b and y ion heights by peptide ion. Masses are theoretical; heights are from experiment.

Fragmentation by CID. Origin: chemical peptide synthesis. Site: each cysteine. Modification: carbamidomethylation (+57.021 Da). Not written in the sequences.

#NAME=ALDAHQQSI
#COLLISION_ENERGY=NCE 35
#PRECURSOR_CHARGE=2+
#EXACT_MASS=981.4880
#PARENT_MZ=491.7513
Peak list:
<185.128, 25> "b2"
<219.134, 49> "y2"
<300.155, 11> "b3"
<342.177, 1> "y6^2"
<347.193, 4> "y3"
<371.193, 5> "b4"
<382.688, 7> "b7^2"
<399.691, 9> "y7^2"
<426.204, 64> "b8^2"
<456.233, 10> "y8^2"
<475.251, 8> "y4"
<508.251, 7> "b5"
<612.310, 7> "y5"
<636.310, 9> "b6"
<683.347, 13> "y6"
<764.369, 100> "b7"
<798.374, 87> "y7"
<851.401, 41> "b8"
<911.458, 1> "y8"

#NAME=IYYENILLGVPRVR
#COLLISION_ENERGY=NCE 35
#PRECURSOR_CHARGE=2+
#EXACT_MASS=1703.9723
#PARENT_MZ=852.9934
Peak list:
<274.187, 4> "y2"
<277.155, 9> "b2"
<398.761, 3> "y7^2"
<430.288, 2> "y3"
<440.218, 7> "b3"
<455.303, 5> "y8^2"
<527.341, 55> "y4"
<568.867, 100> "y10^2"
<569.261, 100> "b4"
<626.410, 17> "y5"
<633.388, 12> "y11^2"
<683.304, 88> "b5"
<683.431, 88> "y6"
<714.920, 29> "y12^2"
<716.403, 1> "b12^2"
<796.388, 86> "b6"
<796.451, 86> "y13^2"
<796.515, 86> "y7"
<909.472, 45> "b7"
<909.599, 45> "y8"
<1022.556, 14> "b8"
<1022.683, 14> "y9"
<1079.577, 8> "b9"
<1136.726, 9> "y10"
<1178.646, 6> "b10"
<1265.769, 3> "y11"
<1275.698, 1> "b11"
<1428.832, 5> "y12"
<1431.799, 8> "b12"
<1530.868, 27> "b13"

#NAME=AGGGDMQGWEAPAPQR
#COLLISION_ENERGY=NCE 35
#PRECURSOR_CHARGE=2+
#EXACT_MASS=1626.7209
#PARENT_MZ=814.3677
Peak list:
<243.109, 1> "b4"
<303.178, 1> "y2"
<358.136, 4> "b5"
<400.230, 30> "y3"
<471.267, 6> "y4"
<489.176, 4> "b6"
<506.254, 1> "y9^2"
<568.320, 100> "y5"
<570.283, 3> "y10^2"
<617.235, 10> "b7"
<635.803, 1> "y11^2"
<639.357, 61> "y6"
<674.256, 4> "b8"
<721.828, 3> "y13^2"
<750.338, 10> "y14^2"
<768.400, 36> "y7"
<778.849, 5> "y15^2"
<860.336, 12> "b9"
<954.479, 14> "y8"
<989.378, 30> "b10"
<1011.501, 40> "y9"
<1060.415, 50> "b11"
<1139.559, 13> "y10"
<1157.468, 3> "b12"
<1228.505, 30> "b13"
<1270.600, 8> "y11"
<1325.558, 1> "b14"
<1385.627, 1> "y12"
<1442.648, 1> "y13"
<1453.616, 5> "b15"
<1499.670, 1> "y14"

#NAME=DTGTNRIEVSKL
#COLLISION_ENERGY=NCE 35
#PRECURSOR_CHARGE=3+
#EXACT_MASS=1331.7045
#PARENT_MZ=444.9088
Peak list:
<132.102, 1> "y1"
<174.118, 1> "y3^2"
<217.082, 17> "b2"
<223.652, 1> "y4^2"
<260.197, 1> "y2"
<274.103, 1> "b3"
<288.174, 1> "y5^2"
<323.151, 2> "b6^2"
<344.716, 1> "y6^2"
<347.229, 3> "y3"
<375.151, 2> "b4"
<379.693, 6> "b7^2"
<422.766, 3> "y7^2"
<446.297, 1> "y4"
<479.788, 10> "y8^2"
<489.194, 1> "b5"
<493.749, 1> "b9^2"
<530.311, 7> "y9^2"
<537.265, 1> "b10^2"
<558.822, 100> "y10^2"
<575.340, 10> "y5"
<601.312, 6> "b11^2"
<609.346, 1> "y11^2"
<645.295, 1> "b6"
<688.424, 2> "y6"
<758.379, 2> "b7"
<887.422, 1> "b8"
<986.490, 1> "b9"
<1073.522, 1> "b10"

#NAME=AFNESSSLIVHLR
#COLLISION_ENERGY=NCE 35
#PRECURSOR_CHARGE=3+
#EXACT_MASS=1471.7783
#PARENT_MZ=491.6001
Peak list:
<175.119, 1> "y1"
<213.135, 1> "y3^2"
<219.113, 8> "b2"
<262.669, 1> "y4^2"
<288.203, 1> "y2"
<319.211, 1> "y5^2"
<333.156, 1> "b3"
<375.753, 1> "y6^2"
<419.269, 5> "y7^2"
<425.262, 1> "y3"
<462.198, 6> "b4"
<462.785, 6> "y8^2"
<506.301, 12> "y9^2"
<524.330, 2> "y4"
<549.230, 1> "b5"
<570.822, 10> "y10^2"
<593.299, 1> "b11^2"
<627.844, 100> "y11^2"
<636.262, 1> "b6"
<637.414, 1> "y5"
<701.378, 3> "y12^2"
<723.294, 1> "b7"
<750.498, 1> "y6"
<836.378, 1> "b8"
<837.531, 1> "y7"
<924.562, 1> "y8"
<949.463, 1> "b9"
<1011.595, 1> "y9"